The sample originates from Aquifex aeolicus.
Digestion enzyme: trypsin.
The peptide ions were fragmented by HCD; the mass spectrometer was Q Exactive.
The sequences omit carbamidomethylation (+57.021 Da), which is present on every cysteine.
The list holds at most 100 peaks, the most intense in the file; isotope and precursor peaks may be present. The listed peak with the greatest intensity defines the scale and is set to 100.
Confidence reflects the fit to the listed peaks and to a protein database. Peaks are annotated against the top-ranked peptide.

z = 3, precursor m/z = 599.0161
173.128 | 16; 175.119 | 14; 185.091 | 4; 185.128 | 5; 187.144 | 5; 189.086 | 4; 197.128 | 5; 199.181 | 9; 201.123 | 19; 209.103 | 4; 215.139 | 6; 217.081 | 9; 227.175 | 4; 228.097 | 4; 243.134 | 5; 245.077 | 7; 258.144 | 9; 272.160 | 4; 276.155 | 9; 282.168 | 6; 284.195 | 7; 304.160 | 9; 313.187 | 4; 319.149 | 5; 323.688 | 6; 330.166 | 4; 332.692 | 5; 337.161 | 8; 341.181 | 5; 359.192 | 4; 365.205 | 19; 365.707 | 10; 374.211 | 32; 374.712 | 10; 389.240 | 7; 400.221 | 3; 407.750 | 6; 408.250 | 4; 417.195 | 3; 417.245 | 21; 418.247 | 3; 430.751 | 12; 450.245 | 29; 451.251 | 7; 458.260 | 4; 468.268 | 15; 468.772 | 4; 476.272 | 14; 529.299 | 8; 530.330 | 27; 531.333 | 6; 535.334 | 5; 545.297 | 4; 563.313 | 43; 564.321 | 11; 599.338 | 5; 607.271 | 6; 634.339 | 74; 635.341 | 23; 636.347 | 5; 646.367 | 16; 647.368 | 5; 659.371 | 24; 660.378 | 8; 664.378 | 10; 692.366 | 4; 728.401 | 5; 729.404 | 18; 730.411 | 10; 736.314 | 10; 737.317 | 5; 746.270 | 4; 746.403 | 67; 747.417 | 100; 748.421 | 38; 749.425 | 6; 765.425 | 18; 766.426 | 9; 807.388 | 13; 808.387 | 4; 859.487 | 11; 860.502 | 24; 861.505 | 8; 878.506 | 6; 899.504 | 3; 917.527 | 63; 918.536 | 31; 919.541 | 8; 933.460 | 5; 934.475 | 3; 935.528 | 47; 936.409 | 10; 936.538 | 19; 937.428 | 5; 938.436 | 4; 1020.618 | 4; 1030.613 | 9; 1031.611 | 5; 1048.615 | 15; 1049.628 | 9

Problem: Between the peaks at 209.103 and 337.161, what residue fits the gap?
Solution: gap=128.058; residue=glutamine (Q); residue mass=128.059

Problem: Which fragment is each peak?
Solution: 173.128 (internal SL-CO); 185.128 (internal IA); 187.144 (internal LT-CO); 197.128 (internal LT-H2O); 199.181 (internal LL-CO); 201.123 (internal SL); 209.103 (b2); 215.139 (internal LT); 227.175 (internal LL); 243.134 (internal LE); 258.144 (y2-H2O); 272.160 (internal TLG); 276.155 (y2); 282.168 (b5^2+); 284.195 (internal LGL); 313.187 (internal AQL); 319.149 (b3-H2O); 323.688 (b6-H2O^2+); 330.166 (internal SLE); 332.692 (b6^2+); 337.161 (b3); 359.192 (internal IASS); 374.211 (y7^2+); 374.712 (y7^2+ 13C); 389.240 (y3); 417.195 (internal SSLE); 450.245 (b4); 451.251 (b4 13C); 458.260 (y4-H2O); 468.268 (b9^2+); 468.772 (b9^2+ 13C); 476.272 (y4); 545.297 (y5-H2O); 634.339 (y6); 635.341 (y6 13C); 636.347 (y6 13C2); 646.367 (b6-H2O); 647.368 (b6-H2O 13C); 664.378 (b6); 747.417 (y7); 748.421 (y7 13C); 749.425 (y7 13C2); 765.425 (b7); 766.426 (b7 13C); 860.502 (y8); 861.505 (y8 13C); 878.506 (b8); 917.527 (y9); 918.536 (y9 13C); 919.541 (y9 13C2); 935.528 (b9); 936.538 (b9 13C); 1020.618 (a10); 1030.613 (y10); 1031.611 (y10 13C); 1048.615 (b10)

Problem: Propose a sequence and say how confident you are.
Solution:
1. HAQLLTTLGLIASSLEK - secure

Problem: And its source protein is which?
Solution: Adenylosuccinate lyase (purB, O66856), residues 222 to 238.

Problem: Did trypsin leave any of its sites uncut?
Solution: No missed cleavages.

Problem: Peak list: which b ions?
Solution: b2, b3, b4, b5, b6, b7, b8, b9 and b10.